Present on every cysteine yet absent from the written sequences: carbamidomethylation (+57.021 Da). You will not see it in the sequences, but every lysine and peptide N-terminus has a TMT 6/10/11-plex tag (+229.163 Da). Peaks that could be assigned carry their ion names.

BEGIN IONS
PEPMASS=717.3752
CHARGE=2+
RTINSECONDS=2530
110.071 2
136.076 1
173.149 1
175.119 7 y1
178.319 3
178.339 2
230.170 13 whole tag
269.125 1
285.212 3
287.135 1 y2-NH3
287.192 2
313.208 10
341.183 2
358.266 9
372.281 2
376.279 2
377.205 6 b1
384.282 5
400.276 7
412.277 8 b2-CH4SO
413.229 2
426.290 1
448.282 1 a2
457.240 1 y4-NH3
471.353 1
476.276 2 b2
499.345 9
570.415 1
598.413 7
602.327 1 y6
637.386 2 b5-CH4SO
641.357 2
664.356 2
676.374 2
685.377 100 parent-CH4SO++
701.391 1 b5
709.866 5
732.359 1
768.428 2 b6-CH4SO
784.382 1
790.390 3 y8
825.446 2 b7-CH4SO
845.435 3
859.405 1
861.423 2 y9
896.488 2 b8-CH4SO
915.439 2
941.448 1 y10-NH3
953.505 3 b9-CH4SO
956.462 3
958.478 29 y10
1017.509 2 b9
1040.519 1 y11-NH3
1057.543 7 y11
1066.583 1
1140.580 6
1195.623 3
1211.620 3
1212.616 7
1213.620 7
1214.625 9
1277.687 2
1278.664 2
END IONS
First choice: M[Oxidation]VPAGMGAGLER - 99%
Mods: oxidation on M1; Calculated monoisotopic mass: 1432.7369 Da; Precursor mass error: -0.8 ppm; Matched intensity: 60%; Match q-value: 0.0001; Protein match: Heterogeneous nuclear ribonucleoprotein M (HNRNPM, P52272); Residues whose order the peaks leave open: G7-G9, L10-E11

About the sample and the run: The origin of the sample is Homo sapiens. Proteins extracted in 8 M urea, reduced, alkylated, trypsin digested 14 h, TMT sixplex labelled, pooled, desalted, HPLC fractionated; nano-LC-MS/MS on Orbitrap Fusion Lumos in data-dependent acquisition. Sample details: material: cultured cells. Protease used: trypsin. The instrument in this experiment was Orbitrap Fusion Lumos; ions were fragmented by HCD.